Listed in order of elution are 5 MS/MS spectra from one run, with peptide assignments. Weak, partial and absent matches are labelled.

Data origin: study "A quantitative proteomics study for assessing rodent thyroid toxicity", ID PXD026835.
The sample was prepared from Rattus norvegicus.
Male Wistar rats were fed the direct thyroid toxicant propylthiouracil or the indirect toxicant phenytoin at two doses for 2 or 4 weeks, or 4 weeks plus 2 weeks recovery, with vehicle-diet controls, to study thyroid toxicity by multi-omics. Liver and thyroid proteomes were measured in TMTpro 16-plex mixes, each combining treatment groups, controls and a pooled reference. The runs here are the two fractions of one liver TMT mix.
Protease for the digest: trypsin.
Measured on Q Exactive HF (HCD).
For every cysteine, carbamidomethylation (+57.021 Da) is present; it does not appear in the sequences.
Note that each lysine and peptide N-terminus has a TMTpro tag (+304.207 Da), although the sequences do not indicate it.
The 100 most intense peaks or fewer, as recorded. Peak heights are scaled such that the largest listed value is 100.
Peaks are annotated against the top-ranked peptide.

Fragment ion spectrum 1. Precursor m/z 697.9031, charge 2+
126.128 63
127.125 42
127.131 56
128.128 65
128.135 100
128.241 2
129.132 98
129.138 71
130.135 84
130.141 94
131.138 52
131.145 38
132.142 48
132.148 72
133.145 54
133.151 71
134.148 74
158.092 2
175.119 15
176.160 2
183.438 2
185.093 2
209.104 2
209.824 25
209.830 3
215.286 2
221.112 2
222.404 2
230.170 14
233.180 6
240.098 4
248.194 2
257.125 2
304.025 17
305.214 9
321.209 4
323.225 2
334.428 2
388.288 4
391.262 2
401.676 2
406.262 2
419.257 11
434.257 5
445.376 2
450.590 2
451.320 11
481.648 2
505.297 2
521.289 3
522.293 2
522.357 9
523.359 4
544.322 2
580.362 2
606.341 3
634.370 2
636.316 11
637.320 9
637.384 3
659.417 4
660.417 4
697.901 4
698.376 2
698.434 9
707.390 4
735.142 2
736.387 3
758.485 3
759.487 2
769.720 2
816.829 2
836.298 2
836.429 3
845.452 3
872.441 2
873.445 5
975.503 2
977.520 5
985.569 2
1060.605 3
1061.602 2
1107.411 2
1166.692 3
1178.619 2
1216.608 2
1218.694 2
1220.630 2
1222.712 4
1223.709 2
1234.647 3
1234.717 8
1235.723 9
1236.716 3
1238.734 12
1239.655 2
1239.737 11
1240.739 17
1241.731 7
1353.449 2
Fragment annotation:
mz,ion
128.135,reporter
129.132,reporter
130.141,reporter
130.135,reporter
134.148,reporter
132.148,reporter
133.151,reporter
129.138,reporter
128.128,reporter
126.128,reporter
127.131,reporter
133.145,reporter
131.138,reporter
132.142,reporter
127.125,reporter
131.145,reporter
636.316,b3
451.320,y1
637.320,b3 13C
305.214,tag ion
522.357,y2
873.445,b5 13C
660.417,y3 13C
659.417,y3
523.359,y2 13C
758.485,y4
521.289,b2
872.441,b5
406.262,b1
759.487,y4 13C
522.293,b2 13C
Rank 1: TDDVHAK picked at isotope +1, 80%

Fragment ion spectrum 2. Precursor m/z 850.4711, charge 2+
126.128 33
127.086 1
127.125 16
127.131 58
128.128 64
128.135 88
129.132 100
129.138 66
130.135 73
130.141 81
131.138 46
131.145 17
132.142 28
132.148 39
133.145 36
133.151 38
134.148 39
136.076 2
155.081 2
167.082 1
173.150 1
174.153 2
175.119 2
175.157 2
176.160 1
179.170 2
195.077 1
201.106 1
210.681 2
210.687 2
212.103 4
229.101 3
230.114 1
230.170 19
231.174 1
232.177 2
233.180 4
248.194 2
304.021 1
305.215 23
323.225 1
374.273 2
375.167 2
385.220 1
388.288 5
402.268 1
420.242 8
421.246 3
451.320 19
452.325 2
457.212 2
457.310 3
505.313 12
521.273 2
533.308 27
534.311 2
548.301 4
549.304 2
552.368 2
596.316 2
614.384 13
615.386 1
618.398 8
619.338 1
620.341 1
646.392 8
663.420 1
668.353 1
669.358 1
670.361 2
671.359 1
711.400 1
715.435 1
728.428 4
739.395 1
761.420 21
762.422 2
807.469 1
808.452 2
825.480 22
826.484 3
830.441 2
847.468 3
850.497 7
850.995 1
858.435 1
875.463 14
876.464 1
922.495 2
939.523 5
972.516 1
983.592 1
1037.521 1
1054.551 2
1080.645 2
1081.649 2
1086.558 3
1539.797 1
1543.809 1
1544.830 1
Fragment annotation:
mz,ion
129.132,reporter
128.135,reporter
130.141,reporter
130.135,reporter
129.138,reporter
128.128,reporter
127.131,reporter
131.138,reporter
132.148,reporter
134.148,reporter
133.151,reporter
133.145,reporter
126.128,reporter
132.142,reporter
533.308,b2
305.215,tag ion
825.480,y4
761.420,b4
451.320,y1
131.145,reporter
127.125,reporter
875.463,b5
614.384,y2
505.313,a2
646.392,b3
618.398,a3
939.523,y5
212.103,internal NP
728.428,y3
847.468,a5
826.484,y4 13C
1086.558,b7
762.422,b4 13C
374.273,a1
922.495,y5-NH3
136.076,imm(Y)
808.452,y4-NH3
1054.551,y6
534.311,b2 13C
452.325,y1 13C
375.167,internal PNY
711.400,y3-NH3
876.464,b5 13C
972.516,b6
807.469,y4-H2O
858.435,b5-NH3
1037.521,y6-NH3
615.386,y2 13C
402.268,b1
Rank 1: PMIDNPNYK, 99%
Cleavages seen: 8 of 8; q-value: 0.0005; From protein: Calnexin (Canx, P35565); Order taken from the database: none

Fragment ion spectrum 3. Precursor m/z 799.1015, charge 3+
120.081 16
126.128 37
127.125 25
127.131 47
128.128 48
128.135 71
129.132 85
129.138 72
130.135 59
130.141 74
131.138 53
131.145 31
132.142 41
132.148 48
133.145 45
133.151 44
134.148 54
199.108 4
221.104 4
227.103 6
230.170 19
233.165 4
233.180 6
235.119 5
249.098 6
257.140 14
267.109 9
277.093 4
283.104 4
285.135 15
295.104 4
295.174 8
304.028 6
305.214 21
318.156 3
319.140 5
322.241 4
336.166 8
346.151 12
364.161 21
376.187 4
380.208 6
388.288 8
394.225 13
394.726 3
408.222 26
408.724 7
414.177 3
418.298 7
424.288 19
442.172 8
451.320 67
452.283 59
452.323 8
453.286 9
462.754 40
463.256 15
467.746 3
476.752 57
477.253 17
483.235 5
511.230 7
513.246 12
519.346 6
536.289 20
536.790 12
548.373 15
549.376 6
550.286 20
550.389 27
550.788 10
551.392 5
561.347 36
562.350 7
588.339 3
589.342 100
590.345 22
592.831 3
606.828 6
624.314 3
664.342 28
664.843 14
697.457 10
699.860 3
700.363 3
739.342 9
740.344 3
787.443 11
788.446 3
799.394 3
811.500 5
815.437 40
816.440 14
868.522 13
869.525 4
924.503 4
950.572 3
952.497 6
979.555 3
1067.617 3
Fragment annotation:
mz,ion
589.342,b2
129.132,reporter
130.141,reporter
129.138,reporter
128.135,reporter
451.320,y1
452.283,b1
130.135,reporter
476.752,b5 2+
134.148,reporter
131.138,reporter
128.128,reporter
132.148,reporter
127.131,reporter
133.145,reporter
133.151,reporter
132.142,reporter
815.437,b4
126.128,reporter
561.347,a2
131.145,reporter
664.342,b8 2+
550.389,y2
408.222,b4 2+
127.125,reporter
590.345,b2 13C
364.161,internal HPE
305.214,tag ion
550.286,b6 2+
424.288,a1
477.253,b5 2+ 13C
120.081,imm(F)
285.135,internal HF
257.140,internal HF-CO
664.843,b8 2+ 13C
816.440,b4 13C
868.522,y5
346.151,internal HPE-H2O
513.246,internal HFLD
787.443,a4
697.457,y3
550.788,b6 2+ 13C
739.342,internal PEHFLD
267.109,internal EH
453.286,b1 13C
452.323,y1 13C
295.174,b2 2+
408.724,b4 2+ 13C
511.230,internal PEHF
562.350,a2 13C
952.497,b5
606.828,b7 2+
227.103,internal PE
249.098,internal EH-H2O
235.119,internal HP
811.500,y4
551.392,y2 13C
319.140,internal GNF
924.503,a5
376.187,internal FLD
199.108,internal PE-CO
869.525,y5 13C
979.555,y6-NH3
624.314,internal PEHFL
414.177,internal EHF
1067.617,y7
699.860,b9 2+
467.746,b5-H2O 2+
700.363,b9 2+ 13C
740.344,internal PEHFLD 13C
788.446,a4 13C
Rank 1: FHPEHFLDAQGNFVK picked at isotope +1, 99%
Cleavages seen: 13 of 14; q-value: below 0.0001; Order taken from the database: P3-E4

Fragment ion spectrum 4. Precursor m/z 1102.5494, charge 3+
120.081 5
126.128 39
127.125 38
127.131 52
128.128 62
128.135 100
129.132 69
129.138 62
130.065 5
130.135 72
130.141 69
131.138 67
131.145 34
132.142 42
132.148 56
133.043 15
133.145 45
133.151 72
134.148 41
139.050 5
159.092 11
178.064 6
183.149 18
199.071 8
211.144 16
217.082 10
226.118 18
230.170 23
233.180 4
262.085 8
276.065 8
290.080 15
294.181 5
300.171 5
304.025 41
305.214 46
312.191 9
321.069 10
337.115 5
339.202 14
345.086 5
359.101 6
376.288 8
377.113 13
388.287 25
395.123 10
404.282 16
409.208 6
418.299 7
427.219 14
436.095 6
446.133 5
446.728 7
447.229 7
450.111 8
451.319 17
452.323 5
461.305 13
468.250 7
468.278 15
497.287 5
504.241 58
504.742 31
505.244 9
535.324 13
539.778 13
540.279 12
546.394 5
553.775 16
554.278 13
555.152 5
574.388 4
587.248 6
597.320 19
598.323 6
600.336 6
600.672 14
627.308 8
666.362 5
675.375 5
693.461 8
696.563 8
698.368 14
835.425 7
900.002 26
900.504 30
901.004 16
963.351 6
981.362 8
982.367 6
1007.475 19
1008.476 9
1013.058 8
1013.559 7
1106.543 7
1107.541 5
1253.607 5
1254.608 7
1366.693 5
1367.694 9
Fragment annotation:
mz,ion
128.135,reporter
133.151,reporter
130.135,reporter
130.141,reporter
129.132,reporter
131.138,reporter
128.128,reporter
129.138,reporter
504.241,b6 2+
132.148,reporter
127.131,reporter
305.214,tag ion
133.145,reporter
132.142,reporter
134.148,reporter
126.128,reporter
127.125,reporter
131.145,reporter
504.742,b6 2+ 13C
900.504,b10 2+ 13C
900.002,b10 2+
1007.475,b6
597.320,b2
901.004,b10 2+ 13C2
553.775,b7 2+
468.278,b1
133.043,imm(C(cam))
427.219,internal PLTD
698.368,b3
339.202,internal PQL
377.113,y3-H2O
554.278,b7 2+ 13C
159.092,imm(W)
217.082,y2-H2O
395.123,y3
312.191,internal PLT
505.244,b6 2+ 13C2
1008.476,b6 13C
1367.694,b9 13C
450.111,internal CCE
627.308,b8 2+
693.461,internal FIK
981.362,y8
1254.608,b8 13C
835.425,b4
446.728,b5 2+
1106.543,b7
447.229,b5 2+ 13C
436.095,internal DCC
963.351,y8-H2O
409.208,b4-H2O 2+
598.323,b2 13C
982.367,y8 13C
587.248,internal PLTDC
1107.541,b7 13C
555.152,y4
294.181,internal PLT-H2O
1253.607,b8
1366.693,b9
120.081,imm(F)
Rank 1: YETHGDVFIKPQLWPLTDCCES picked at isotope +2, 98%
Cleavages seen: 13 of 21; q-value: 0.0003; From protein: C-reactive protein (Crp, P48199); Order taken from the database: P11-W14, P15-D18, C20-S22

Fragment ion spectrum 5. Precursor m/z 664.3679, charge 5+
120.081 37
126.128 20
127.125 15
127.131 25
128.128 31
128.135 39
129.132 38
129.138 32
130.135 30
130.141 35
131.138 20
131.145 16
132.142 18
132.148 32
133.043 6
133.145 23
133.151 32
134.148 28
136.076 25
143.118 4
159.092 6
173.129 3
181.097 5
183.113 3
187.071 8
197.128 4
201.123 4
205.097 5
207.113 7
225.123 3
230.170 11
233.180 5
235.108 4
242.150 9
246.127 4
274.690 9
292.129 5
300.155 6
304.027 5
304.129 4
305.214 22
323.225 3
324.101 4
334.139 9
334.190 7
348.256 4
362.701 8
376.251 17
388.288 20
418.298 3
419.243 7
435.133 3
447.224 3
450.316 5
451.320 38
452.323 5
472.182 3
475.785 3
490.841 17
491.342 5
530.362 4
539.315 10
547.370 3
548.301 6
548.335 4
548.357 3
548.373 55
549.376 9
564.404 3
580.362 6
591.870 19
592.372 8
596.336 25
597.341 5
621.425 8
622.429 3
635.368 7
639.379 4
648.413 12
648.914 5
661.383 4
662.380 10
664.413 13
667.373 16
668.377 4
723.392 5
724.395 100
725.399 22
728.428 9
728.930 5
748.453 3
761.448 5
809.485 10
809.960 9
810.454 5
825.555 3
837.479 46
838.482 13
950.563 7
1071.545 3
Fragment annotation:
mz,ion
724.395,b5
548.373,y2
837.479,b6
128.135,reporter
129.132,reporter
451.320,y1
120.081,imm(F)
130.141,reporter
129.138,reporter
132.148,reporter
133.151,reporter
128.128,reporter
130.135,reporter
134.148,reporter
136.076,imm(Y)
596.336,b3
127.131,reporter
133.145,reporter
305.214,tag ion
725.399,b5 13C
126.128,reporter
131.138,reporter
591.870,y5 2+
132.142,reporter
490.841,y3 2+
376.251,b1
667.373,b4
131.145,reporter
127.125,reporter
838.482,b6 13C
648.413,y6 2+
539.315,b2
809.485,a6
809.960,y8 2+
728.428,y7 2+
274.690,y2 2+
242.150,internal LQ
334.139,internal FGE
549.376,y2 13C
187.071,internal GE
592.372,y5 2+ 13C
635.368,internal SDK
207.113,internal SF-CO
950.563,b7
300.155,internal GEL
133.043,imm(C(cam))
728.930,y7 2+ 13C
452.323,y1 13C
491.342,y3 2+ 13C
648.914,y6 2+ 13C
292.129,internal QY
205.097,internal FG
810.454,y8 2+ 13C
597.341,b3 13C
530.362,y2-H2O
348.256,a1
324.101,internal YC
201.123,internal LS
548.335,internal DK
235.108,internal SF
639.379,a4
668.377,b4 13C
748.453,internal LSDK
548.357,y4 2+
183.113,internal LS-H2O
173.129,internal LS-CO
447.224,internal FGEL
Rank 1: AYGAGLLSSFGELQYCLSDKPK picked at isotope +1, 99%
Cleavages seen: 15 of 21; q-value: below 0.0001; From protein: Phenylalanine-4-hydroxylase (Pah, P04176); Order taken from the database: S8-Q14